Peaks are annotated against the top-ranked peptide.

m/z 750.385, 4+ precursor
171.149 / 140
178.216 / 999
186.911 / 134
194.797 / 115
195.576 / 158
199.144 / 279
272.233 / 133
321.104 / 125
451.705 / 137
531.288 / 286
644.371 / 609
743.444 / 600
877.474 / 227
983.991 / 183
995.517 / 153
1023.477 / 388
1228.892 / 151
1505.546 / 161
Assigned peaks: 171.149 is a2 | 199.144 is b2 | 531.288 is y4 | 644.371 is y5 | 743.444 is y6 | 1023.477 is b16²⁺
Best hit: VVIIK(+114.04)NMFHPMDFEDDPLVLNEIR
Confidence: low
Other possibilities: n/a
Observed mass: 2997.511 Da

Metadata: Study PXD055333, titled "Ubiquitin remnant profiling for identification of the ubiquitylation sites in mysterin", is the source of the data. Species sampled: Homo sapiens. Digestion of the proteins employed trypsin. Spectra were recorded on Orbitrap Fusion Lumos using HCD fragmentation.